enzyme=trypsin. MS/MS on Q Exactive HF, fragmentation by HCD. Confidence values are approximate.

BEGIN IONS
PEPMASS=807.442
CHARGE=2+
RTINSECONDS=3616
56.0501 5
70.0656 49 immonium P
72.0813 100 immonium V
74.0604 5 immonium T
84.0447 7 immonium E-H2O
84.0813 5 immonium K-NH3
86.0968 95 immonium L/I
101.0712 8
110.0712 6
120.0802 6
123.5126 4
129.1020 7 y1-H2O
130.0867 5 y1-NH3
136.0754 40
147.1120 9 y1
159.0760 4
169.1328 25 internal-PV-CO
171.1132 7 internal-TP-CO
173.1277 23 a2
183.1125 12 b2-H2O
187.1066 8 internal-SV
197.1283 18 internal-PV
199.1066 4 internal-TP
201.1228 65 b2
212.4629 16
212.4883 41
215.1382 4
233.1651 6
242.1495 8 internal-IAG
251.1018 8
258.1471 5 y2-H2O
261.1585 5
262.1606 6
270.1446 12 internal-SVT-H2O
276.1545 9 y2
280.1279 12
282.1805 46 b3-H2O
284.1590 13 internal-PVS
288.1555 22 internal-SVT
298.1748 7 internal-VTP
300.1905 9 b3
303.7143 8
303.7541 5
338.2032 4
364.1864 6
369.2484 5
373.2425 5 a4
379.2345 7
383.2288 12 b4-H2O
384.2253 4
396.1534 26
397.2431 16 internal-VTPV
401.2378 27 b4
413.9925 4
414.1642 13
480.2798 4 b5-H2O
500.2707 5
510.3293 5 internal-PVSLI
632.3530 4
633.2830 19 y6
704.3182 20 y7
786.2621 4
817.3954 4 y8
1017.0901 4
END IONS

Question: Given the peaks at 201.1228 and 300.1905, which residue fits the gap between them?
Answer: Observed difference: 99.0677. Matching residue: valine (V). Residue mass: 99.0684.

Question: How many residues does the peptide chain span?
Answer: It contains 16 residues.

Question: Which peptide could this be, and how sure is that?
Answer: ISVTPVSLIAGNADEK
Posterior probability: 0.99
Not ruled out: none close

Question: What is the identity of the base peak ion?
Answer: Ion immonium V is the peak at m/z 72.0813: the immonium ion of valine.